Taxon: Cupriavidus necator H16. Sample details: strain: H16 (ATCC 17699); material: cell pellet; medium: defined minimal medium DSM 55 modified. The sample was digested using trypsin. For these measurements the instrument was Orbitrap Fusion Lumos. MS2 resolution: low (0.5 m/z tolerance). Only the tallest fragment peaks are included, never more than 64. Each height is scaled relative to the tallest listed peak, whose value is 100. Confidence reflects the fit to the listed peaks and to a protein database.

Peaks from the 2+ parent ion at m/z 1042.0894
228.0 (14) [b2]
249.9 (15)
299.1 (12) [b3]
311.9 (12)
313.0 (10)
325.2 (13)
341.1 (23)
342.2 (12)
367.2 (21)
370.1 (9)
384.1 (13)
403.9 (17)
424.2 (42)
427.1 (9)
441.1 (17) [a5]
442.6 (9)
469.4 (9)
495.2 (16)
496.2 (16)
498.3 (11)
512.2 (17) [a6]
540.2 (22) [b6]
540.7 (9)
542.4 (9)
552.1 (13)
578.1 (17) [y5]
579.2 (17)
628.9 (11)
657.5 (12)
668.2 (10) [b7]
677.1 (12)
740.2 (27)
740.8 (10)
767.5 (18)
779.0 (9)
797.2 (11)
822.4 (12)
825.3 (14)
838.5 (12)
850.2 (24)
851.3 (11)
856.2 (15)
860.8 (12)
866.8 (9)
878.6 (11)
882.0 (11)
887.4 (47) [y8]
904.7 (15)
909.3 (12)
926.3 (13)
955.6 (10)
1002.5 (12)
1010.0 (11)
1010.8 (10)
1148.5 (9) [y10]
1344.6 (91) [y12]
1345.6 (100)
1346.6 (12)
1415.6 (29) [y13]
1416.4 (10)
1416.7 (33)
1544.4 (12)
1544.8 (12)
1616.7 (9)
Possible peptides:
- VQAGLAQAPVFNPIVGNFLK | very strong
Formula: C98H155N25O25; Calculated monoisotopic mass: 2082.1626 Da; Precursor mass error: +0.8 ppm; Bond coverage: 8 of 19; Protein: N-acetyl-gamma-glutamyl-phosphate reductase (argC1, Q0KF49); Location: 187-206; Protein's organism: Cupriavidus necator; Precursor neutral mass: 2082.164 Da